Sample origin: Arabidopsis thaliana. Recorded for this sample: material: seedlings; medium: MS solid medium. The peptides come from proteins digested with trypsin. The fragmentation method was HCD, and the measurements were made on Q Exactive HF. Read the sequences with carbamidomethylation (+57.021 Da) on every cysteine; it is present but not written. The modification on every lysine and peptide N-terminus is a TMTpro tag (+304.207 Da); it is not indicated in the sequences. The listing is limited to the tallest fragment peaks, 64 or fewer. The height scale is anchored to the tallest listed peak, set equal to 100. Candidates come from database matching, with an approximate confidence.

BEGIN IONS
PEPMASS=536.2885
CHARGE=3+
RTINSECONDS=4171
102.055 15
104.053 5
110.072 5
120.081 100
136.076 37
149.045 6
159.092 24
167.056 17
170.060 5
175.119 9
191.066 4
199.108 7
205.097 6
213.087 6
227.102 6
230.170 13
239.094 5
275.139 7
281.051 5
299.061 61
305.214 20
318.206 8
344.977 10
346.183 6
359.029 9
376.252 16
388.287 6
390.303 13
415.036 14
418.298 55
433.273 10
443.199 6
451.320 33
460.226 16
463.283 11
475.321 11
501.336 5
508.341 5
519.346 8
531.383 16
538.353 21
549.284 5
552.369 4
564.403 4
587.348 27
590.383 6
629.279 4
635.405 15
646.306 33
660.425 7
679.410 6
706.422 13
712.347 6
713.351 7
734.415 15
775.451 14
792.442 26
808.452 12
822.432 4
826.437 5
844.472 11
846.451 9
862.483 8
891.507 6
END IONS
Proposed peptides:
- ILEDSVWNGNR, 0.99
Mods: only the fixed ones; Formula: C64[13C]7H112N18[15N]2O22; Theoretical neutral mass: 1605.8436 Da; Cleavages seen: 9 of 10; Observed mass: 1605.844 Da
Ions assigned: 102.055 (immonium E), 159.092 (immonium W), 175.119 (y1), 305.214 (intact tag), 346.183 (y3), 390.303 (a1), 418.298 (b1), 443.199 (y4-NH3), 460.226 (y4), 531.383 (b2), 629.279 (y5-NH3), 646.306 (y5), 660.425 (b3), 775.451 (b4), 844.472 (b5-H2O), 862.483 (b5)